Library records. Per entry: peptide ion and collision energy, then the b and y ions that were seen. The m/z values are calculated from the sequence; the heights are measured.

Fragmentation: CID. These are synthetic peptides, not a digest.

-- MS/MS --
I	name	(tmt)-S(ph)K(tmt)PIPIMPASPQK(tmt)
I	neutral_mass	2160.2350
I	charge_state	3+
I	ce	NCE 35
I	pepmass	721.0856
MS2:
301.197|2 y3^2+
344.713|2 y4^2+
376.276|8 y1
377.717|4 b2^2+
397.169|2 b1
428.758|7 y6^2+
482.785|8 b4^2+
494.278|4 y7^2+
504.334|1 y2
587.854|13 b6^2+
599.347|5 y9^2+
601.387|15 y3
653.374|25 b7^2+
655.889|1 y10^2+
688.419|100 y4
701.900|2 b8^2+
704.415|3 y11^2+
737.419|2 b9^2+
759.456|3 y5
780.935|2 b10^2+
856.509|30 y6
883.044|5 y12^2+
893.491|4 b12^2+
964.563|3 b4
987.549|8 y7
1100.634|1 y8
1174.700|1 b6
1197.686|4 y9
1305.741|3 b7

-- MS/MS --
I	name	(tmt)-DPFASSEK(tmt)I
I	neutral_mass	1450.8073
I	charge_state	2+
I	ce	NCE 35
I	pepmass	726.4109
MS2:
345.197|76 b1
442.250|2 b2
489.360|23 y2
554.316|4 y8^2+
589.318|10 b3
618.402|5 y3
660.355|30 b4
705.434|11 y4
747.387|5 b5
792.466|21 y5
834.419|3 b6
863.504|15 y6
963.462|13 b7
1010.572|4 y7
1107.625|100 y8

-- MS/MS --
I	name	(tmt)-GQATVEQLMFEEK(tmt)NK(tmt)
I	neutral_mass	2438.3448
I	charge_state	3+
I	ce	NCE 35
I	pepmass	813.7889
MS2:
287.192|9 b1
376.276|28 y1
415.250|19 b2
424.292|47 y3^2+
486.287|19 b3
488.813|41 y4^2+
490.319|38 y2
553.335|12 y5^2+
587.335|28 b4
626.869|38 y6^2+
686.403|53 b5
692.389|31 y7^2+
748.931|47 y8^2+
815.446|6 b6
847.577|50 y3
877.482|38 y10^2+
927.016|28 y11^2+
943.505|50 b7
975.524|50 b13^2+
976.619|34 y4
977.540|38 y12^2+
1013.058|47 y13^2+
1032.545|53 b14^2+
1056.589|28 b8
1077.088|9 y14^2+
1105.662|100 y5
1187.629|16 b9
1252.730|31 y6
1334.698|6 b10
1383.771|16 y7
1463.740|12 b11
1592.783|6 b12

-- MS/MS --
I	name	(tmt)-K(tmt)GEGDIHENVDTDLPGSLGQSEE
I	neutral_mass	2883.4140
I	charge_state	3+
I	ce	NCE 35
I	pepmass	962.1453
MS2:
364.135|1 y3
387.250|1 b3^2+
473.274|14 b5^2+
529.816|2 b6^2+
549.215|3 y5
587.428|1 b1
598.345|7 b7^2+
662.299|5 y6
662.867|7 b8^2+
719.888|8 b9^2+
749.331|2 y7
769.422|13 b10^2+
773.492|11 b3
806.353|2 y8
826.936|27 b11^2+
877.460|8 b12^2+
903.405|79 y9
913.906|13 y17^2+
934.973|62 b13^2+
945.541|7 b5
991.515|100 b14^2+
1016.490|15 y10
1040.042|8 b15^2+
1058.625|3 b6
1068.552|11 b16^2+
1112.068|15 b17^2+
1131.516|1 y11
1168.610|28 b18^2+
1195.684|1 b7
1197.121|13 b19^2+
1232.564|3 y12
1261.150|14 b20^2+
1304.666|2 b21^2+
1324.726|1 b8
1347.591|1 y13
1939.888|1 y18

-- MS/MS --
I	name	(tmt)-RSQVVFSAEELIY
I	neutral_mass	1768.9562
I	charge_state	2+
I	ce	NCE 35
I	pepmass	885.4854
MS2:
473.303|1 b2
517.303|2 b7^2+
552.822|3 b8^2+
617.343|19 b9^2+
681.864|100 b10^2+
700.430|2 b4
738.406|81 b11^2+
794.948|56 b12^2+
799.499|6 b5
946.567|4 b6
1033.599|2 b7
1104.636|2 b8
1233.679|3 b9
1362.721|6 b10
1475.806|6 b11

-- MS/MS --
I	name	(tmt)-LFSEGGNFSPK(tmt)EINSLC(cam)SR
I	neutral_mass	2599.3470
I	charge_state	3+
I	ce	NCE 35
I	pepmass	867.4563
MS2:
262.151|1 y2
311.652|1 y5^2+
343.254|26 b1
422.182|6 y3
489.737|4 y8^2+
490.323|24 b2
535.266|4 y4
577.355|17 b3
622.298|16 y5
668.366|9 y9^2+
706.397|41 b4
716.893|100 y10^2+
736.341|23 y6
760.409|46 y11^2+
763.419|13 b5
811.951|21 b11^2+
820.440|20 b6
833.943|41 y12^2+
849.425|53 y7
876.472|39 b12^2+
890.964|7 y13^2+
919.475|19 y14^2+
933.014|14 b13^2+
934.483|46 b7
947.986|81 y15^2+
978.467|16 y8
990.036|33 b14^2+
1012.507|24 y16^2+
1033.552|10 b15^2+
1056.023|53 y17^2+
1081.552|36 b8
1090.094|10 b16^2+
1129.557|100 y18^2+
1168.584|36 b9
1170.109|23 b17^2+
1213.625|36 b18^2+
1335.725|3 y9
1432.778|21 y10
1519.810|4 y11

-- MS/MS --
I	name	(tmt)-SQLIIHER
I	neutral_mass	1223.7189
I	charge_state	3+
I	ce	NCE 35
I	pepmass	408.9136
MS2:
175.119|10 y1
221.114|22 y3^2+
277.656|30 y4^2+
304.162|14 y2
334.198|11 y5^2+
390.740|8 y6^2+
441.220|68 y3
445.261|32 b2
461.290|10 b6^2+
525.811|20 b7^2+
554.305|100 y4
558.345|98 b3
667.389|13 y5
671.429|44 b4
784.513|9 b5

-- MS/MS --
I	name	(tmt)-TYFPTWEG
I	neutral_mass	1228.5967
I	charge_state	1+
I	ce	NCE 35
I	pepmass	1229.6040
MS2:
494.281|34 b2
589.262|11 y5
641.350|100 b3
736.330|9 y6
738.402|4 b4
839.450|28 b5
899.393|2 y7
1025.529|41 b6
1154.572|88 b7

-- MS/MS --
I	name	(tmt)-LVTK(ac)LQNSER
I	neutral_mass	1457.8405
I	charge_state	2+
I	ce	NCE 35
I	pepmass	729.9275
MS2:
304.162|5 y2
343.254|68 b1
373.693|4 y6^2+
391.194|31 y3
413.784|3 b5^2+
442.323|52 b2
458.746|4 y7^2+
477.813|2 b6^2+
505.237|19 y4
509.270|1 y8^2+
534.834|5 b7^2+
543.370|25 b3
558.804|4 y9^2+
578.350|13 b8^2+
633.295|21 y5
642.872|9 b9^2+
713.476|67 b4
746.379|29 y6
826.560|52 b5
916.485|30 y7
954.619|47 b6
1017.532|91 y8
1068.661|16 b7
1116.601|100 y9
1155.693|10 b8
1284.736|30 b9

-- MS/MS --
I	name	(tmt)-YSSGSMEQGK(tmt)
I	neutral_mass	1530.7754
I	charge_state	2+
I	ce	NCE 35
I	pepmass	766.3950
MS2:
376.276|24 y1
393.234|38 b1
433.297|39 y2
454.739|2 y6^2+
480.266|25 b2
483.250|2 y7^2+
526.766|1 y8^2+
561.356|52 y3
567.298|14 b3
624.319|20 b4
690.398|35 y4
711.351|33 b5
821.439|27 y5
842.392|23 b6
908.471|20 y6
965.492|45 y7
971.434|66 b7
1052.524|48 y8
1099.493|29 b8
1139.556|100 y9
1156.514|17 b9

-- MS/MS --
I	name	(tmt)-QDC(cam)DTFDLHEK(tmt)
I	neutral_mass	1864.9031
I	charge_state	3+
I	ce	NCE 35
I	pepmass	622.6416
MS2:
321.692|52 y3^2+
358.229|3 b1
376.276|44 y1
378.234|44 y4^2+
435.748|9 y5^2+
473.256|15 b2
505.318|100 y2
509.282|4 y6^2+
559.806|49 y7^2+
633.286|4 b3
642.377|46 y3
681.303|28 b9^2+
697.335|14 y9^2+
745.825|28 b10^2+
748.313|45 b4
754.848|5 y10^2+
755.461|12 y4
849.361|16 b5
870.488|7 y5
996.429|4 b6
1017.557|1 y6
1111.456|51 b7
1224.540|27 b8

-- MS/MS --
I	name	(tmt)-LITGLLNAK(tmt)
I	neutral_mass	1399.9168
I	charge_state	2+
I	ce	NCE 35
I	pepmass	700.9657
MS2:
343.254|72 b1
376.276|24 y1
447.313|28 y2
456.338|52 b2
473.300|8 y7^2+
529.842|2 y8^2+
557.386|30 b3
561.356|46 y3
614.407|29 b4
674.440|55 y4
727.492|43 b5
787.524|15 y5
840.576|37 b6
844.545|53 y6
945.593|100 y7
954.619|20 b7
1025.656|17 b8
1058.677|75 y8